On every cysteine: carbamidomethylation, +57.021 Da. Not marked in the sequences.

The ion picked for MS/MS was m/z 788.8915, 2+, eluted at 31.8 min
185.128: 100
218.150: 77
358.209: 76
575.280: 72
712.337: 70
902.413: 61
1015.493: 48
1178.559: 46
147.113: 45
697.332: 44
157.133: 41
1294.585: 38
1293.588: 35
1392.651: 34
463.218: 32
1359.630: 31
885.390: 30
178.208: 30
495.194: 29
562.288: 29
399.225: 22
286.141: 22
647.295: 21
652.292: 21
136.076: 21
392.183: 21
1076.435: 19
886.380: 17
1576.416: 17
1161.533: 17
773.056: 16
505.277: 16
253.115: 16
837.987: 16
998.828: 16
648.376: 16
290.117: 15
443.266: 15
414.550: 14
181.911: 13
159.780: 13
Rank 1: IAVDYLW[Trp->Kynurenin]HGNADAK
ID confidence: good
Explained intensity: 66%
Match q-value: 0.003
Protein match: cellulase (Fjoh_1022, A5FL64)
Location: 271-284
Taxon: Flavobacterium johnsoniae
Neutral mass: 1575.768 Da
Fragment matches: b(2) = 185.128, y(2) = 218.150, y(6) = 575.280, y(7) = 712.337, y(8) = 902.413, y(9) = 1015.493, y(10) = 1178.559, y(1) = 147.113, a(2) = 157.133, y(11) 13C = 1294.585, y(11) = 1293.588, y(12) = 1392.651, b(12) = 1359.630, y(8)-17 = 885.390, b(5) = 562.288, b(4) = 399.225, internal AVD = 286.141, y(11)^2 = 647.295, immonium Y = 136.076, internal DYL = 392.183, y(10)-17 = 1161.533

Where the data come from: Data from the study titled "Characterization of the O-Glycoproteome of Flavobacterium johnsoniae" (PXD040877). The sample was obtained from Flavobacterium johnsoniae UW101. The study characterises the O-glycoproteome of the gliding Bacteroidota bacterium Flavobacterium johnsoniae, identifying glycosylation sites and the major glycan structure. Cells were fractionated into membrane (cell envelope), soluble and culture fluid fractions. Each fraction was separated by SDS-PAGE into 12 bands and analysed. Conditions of this sample: strain: UW101; extract: SDS-PAGE gel bands, trypsin digest. Protein cleavage by trypsin. Instrument | Orbitrap Fusion Lumos.